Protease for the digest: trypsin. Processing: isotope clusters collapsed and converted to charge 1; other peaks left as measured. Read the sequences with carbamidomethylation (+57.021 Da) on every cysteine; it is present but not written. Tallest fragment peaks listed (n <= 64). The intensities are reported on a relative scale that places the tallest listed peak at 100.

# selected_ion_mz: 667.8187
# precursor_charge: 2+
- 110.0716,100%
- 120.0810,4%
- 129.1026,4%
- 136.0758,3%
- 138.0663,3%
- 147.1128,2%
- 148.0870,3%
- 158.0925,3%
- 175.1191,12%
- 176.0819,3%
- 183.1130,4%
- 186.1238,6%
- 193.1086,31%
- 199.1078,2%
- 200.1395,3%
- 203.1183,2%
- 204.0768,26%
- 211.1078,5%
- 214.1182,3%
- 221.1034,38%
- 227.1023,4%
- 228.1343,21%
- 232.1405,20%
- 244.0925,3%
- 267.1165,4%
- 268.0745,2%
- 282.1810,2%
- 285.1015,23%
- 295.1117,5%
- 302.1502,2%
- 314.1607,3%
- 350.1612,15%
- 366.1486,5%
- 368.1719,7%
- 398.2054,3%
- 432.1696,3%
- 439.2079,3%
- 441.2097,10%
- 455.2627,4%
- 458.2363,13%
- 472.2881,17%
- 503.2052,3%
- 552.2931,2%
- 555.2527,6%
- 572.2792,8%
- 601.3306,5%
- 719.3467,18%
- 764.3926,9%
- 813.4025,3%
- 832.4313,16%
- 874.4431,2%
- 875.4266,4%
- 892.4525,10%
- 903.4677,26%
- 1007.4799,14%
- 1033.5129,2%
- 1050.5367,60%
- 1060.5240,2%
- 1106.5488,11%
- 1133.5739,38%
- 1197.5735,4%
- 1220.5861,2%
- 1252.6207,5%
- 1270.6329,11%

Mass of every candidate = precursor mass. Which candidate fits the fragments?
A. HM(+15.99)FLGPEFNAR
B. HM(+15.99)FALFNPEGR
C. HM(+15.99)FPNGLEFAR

B, which is HM(+15.99)FALFNPEGR.

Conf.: 99%
Assigned peaks:
110.0716: imm(H)
120.0810: imm(F)
158.0925: y1-NH3+
175.1191: y1+
199.1078: int. PE-CO
221.1034: b2-CH4SO+
227.1023: int. PE
232.1405: y2+
267.1165: int. M(+15.99)F-CO
285.1015: b2+
295.1117: int. M(+15.99)F
366.1486: int. M(+15.99)FA
368.1719: b3-CH4SO+
432.1696: b3+
439.2079: b7++
441.2097: y4-NH3+
458.2363: y4+
503.2052: b4+
552.2931: b5-CH4SO+
555.2527: y5-NH3+
572.2792: y5+
719.3467: y6+
813.4025: b7-CH4SO+
832.4313: y7+
903.4677: y8+
1033.5129: y9-NH3+
1050.5367: y9+
1133.5739: y10-CH4SO+
1197.5735: y10+